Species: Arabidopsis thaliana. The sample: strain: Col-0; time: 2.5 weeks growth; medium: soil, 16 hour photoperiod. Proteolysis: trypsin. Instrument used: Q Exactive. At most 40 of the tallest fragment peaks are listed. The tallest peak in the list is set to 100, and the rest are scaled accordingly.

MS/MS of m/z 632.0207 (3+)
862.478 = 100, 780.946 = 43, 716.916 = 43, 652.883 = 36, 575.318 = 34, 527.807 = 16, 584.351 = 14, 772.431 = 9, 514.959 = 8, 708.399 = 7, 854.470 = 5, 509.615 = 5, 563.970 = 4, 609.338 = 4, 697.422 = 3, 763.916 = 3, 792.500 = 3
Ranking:
1. AVYQQHLSNRPVNVLR (90%)
Molecular formula: C83H136N28O23; Precursor mass error: +3.7 ppm; Matched intensity: 91%; Order taken from the database: A1-V2, S8-R10, P11-R16
Fragment matches:
* 527.807 = y9(2+)
* 575.318 = y14(3+)
* 584.351 = y10(2+)
* 652.883 = y11(2+)
* 697.422 = y6
* 708.399 = y12-NH3(2+)
* 716.916 = y12(2+)
* 772.431 = y13-NH3(2+)
* 780.946 = y13(2+)
* 862.478 = y14(2+)